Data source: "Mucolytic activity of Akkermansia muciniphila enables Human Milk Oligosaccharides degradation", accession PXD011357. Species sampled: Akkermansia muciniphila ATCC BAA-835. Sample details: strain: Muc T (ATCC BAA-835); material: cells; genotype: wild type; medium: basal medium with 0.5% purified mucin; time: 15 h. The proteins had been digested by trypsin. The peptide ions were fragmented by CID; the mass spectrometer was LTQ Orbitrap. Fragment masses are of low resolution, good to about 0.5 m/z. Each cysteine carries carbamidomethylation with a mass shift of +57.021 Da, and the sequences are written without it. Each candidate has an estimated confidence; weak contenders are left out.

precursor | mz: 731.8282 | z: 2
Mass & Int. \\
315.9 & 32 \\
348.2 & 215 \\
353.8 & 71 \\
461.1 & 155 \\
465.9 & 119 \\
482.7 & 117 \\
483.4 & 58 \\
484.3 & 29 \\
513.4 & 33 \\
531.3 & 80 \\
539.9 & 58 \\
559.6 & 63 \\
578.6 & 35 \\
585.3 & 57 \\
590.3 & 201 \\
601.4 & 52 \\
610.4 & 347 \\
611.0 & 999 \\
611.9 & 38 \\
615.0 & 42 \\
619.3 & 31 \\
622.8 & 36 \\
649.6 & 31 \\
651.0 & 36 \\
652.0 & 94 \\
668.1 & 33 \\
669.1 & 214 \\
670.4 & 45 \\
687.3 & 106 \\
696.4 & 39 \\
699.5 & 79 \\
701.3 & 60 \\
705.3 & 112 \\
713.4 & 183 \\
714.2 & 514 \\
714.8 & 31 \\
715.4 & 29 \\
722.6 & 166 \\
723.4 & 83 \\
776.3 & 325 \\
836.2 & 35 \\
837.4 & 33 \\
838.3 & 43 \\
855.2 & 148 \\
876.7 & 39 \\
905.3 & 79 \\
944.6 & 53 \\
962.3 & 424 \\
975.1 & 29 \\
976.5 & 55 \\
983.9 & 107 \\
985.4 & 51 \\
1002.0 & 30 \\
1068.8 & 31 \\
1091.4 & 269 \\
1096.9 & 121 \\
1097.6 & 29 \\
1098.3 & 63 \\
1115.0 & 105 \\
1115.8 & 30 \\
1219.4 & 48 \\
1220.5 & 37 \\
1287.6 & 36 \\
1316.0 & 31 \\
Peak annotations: {"348.2": "y3 +NSK", "461.1": "y4 +I", "590.3": "y5 +E", "776.3": "y6 +W", "905.3": "y7 +E", "962.3": "y8 +G", "1091.4": "y9 +E", "610.4": "y10(2+) +Q", "687.3": "b6", "669.1": "b6-18", "855.2": "b7-18", "1098.3": "b9-17", "722.6": "precursor-18(2+)"}
Candidate: ENQEGEWEINSK
How sure: 99%
Not ruled out: none in contention
Precursor mass error: +3.2 ppm
Share of listed intensity explained: 39%
Measured neutral mass: 1461.642 Da